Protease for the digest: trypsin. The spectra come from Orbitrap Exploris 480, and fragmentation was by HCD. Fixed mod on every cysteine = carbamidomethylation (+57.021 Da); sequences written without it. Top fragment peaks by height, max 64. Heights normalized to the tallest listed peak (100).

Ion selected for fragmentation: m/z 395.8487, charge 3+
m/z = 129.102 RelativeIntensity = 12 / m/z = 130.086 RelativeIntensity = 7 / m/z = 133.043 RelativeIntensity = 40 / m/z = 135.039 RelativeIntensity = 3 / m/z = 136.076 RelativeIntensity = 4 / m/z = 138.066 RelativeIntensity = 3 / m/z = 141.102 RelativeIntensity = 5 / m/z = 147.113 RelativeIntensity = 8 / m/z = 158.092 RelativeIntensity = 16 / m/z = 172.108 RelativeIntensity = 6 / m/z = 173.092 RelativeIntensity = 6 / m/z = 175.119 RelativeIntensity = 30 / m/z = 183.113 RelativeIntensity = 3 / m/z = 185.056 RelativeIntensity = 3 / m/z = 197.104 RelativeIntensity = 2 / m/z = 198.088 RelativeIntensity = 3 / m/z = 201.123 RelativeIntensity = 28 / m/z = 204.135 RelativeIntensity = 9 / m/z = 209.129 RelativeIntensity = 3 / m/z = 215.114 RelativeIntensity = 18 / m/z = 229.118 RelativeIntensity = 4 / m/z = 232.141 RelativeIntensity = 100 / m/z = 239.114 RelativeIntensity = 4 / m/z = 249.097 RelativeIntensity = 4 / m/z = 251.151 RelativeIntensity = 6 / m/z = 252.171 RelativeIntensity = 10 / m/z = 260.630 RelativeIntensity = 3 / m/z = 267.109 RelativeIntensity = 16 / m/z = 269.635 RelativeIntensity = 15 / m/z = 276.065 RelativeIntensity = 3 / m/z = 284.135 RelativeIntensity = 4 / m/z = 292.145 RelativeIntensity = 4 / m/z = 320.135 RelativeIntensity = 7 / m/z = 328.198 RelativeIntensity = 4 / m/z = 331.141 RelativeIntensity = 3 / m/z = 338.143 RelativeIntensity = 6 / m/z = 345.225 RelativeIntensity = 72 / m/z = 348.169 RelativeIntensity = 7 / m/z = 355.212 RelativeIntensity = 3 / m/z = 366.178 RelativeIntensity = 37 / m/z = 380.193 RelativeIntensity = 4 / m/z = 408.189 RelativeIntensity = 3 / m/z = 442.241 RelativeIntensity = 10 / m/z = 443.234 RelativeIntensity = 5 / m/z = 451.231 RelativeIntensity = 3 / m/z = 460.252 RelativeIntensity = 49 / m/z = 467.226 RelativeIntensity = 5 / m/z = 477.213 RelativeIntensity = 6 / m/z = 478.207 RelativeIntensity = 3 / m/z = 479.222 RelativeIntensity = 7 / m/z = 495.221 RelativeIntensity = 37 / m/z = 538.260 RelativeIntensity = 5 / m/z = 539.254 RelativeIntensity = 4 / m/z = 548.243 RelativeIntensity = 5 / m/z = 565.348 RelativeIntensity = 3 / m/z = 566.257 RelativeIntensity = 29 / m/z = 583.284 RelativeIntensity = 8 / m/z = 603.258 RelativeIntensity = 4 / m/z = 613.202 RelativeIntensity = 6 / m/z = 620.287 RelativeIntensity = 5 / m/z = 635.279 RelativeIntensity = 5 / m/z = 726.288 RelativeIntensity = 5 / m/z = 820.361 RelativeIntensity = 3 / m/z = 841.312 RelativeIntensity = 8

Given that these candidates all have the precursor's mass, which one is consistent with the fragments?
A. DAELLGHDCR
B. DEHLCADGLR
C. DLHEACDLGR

C.

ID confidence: 99%
Peak labels: 133.043 [imm. C(cam)] | 158.092 [y1-NH3+] | 175.119 [y1+] | 201.123 [a2+] | 215.114 [y2-NH3+] | 229.118 [b2+] | 232.141 [y2+] | 239.114 [internal HE-CO] | 249.097 [internal HE-H2O] | 251.151 [internal LH] | 267.109 [internal HE] | 276.065 [internal CD] | 328.198 [y3-NH3+] | 345.225 [y3+] | 348.169 [b3-H2O+] | 366.178 [b3+] | 380.193 [internal LHE] | 442.241 [y4-H2O+] | 451.231 [internal LHEA] | 460.252 [y4+] | 467.226 [a4+] | 477.213 [b4-H2O+] | 495.221 [b4+] | 538.260 [a5+] | 548.243 [b5-H2O+] | 566.257 [b5+] | 603.258 [y5-NH3+] | 620.287 [y5+] | 726.288 [b6+] | 820.361 [y7+] | 841.312 [b7+]